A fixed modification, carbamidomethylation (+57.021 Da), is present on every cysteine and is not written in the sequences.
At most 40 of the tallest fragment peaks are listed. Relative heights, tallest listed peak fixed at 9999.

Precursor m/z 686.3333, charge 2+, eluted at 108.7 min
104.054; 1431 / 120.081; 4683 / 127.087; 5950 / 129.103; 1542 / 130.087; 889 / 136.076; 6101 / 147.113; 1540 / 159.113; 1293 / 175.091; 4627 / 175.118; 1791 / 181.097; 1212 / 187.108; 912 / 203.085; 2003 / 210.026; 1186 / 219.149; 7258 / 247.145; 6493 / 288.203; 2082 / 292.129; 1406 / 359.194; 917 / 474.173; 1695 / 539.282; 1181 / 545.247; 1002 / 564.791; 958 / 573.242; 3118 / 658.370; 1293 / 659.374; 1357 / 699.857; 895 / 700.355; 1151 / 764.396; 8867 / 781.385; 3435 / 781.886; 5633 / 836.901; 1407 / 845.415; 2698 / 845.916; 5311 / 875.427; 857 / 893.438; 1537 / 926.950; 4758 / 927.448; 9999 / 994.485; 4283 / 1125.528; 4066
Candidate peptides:
  VFMTEPQSTFGK (99%)
Mods: none
Elemental formula: C62H94N14O19S
Error: -1.5 ppm
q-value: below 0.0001
Source protein: Xin actin-binding repeat-containing protein 2 (XIRP2, A4UGR9)
Location: 1644-1655
Taxon: Homo sapiens
Observed mass: 1370.652 Da
Order not shown by the fragments: V1-F2, P6-Q7, S8-G11
Fragment annotation: y7 (764.396), a2 (219.149), b2 (247.145), F immonium (120.081), y9 (994.485), y10 (1125.528), y1-H2O (129.103), y1 (147.113), y8 (893.438), M immonium (104.054), y5 (539.282), y2-NH3 (187.108), y1-NH3 (130.087), y8-H2O (875.427)

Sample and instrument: The analysed material came from Homo sapiens. Experimental condition: run type: pooled QC; method: Q Exactive HF-X, label-free data-dependent acquisition, unfractionated. The proteins were cleaved with trypsin. Fragmentation used: HCD.